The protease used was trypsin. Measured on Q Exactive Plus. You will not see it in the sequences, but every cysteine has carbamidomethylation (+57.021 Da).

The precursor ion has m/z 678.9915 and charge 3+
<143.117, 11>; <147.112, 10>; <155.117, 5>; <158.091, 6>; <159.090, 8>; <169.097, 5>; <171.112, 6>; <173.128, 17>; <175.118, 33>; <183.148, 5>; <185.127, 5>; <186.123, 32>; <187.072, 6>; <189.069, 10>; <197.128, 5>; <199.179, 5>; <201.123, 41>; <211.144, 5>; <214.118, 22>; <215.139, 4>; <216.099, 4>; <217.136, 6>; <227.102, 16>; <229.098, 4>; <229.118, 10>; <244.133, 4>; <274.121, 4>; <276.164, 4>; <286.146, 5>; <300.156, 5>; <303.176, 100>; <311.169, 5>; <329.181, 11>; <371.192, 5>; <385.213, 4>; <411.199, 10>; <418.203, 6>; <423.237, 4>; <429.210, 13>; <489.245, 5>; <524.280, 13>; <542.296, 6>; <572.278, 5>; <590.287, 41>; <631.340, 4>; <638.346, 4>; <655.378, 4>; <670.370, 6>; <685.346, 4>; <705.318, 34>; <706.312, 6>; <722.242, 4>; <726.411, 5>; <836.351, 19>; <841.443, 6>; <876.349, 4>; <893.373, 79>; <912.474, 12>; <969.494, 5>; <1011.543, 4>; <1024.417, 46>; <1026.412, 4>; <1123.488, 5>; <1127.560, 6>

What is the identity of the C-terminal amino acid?
R, that is, arginine.

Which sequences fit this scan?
{"NVNTILADAVMGMDTADQR": "99%"}

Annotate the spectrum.
175.118 is y1, 303.176 is y2, 418.203 is y3, 489.245 is y4, 590.287 is y5, 705.318 is y6, 836.351 is y7, 893.373 is y8, 1024.417 is y9, 1123.488 is y10, 214.118 is b2, 429.210 is b4, 542.296 is b5, 655.378 is b6, 726.411 is b7, 841.443 is b8, 912.474 is b9, 1011.543 is b10, 158.091 is y1-NH3, 286.146 is y2-NH3, 572.278 is y5-H2O, 876.349 is y8-NH3, 411.199 is b4-H2O, 524.280 is b5-H2O, 638.346 is b6-NH3, 186.123 is a2, 143.117 is AV-CO internal, 171.112 is AV internal, 185.127 is LA internal, 187.072 is AD internal, 189.069 is MG internal, 197.128 is TI-H2O internal, 215.139 is TI internal, 216.099 is NT internal, 300.156 is LAD internal, 311.169 is NTI-H2O internal, 329.181 is NTI internal, 371.192 is LADA internal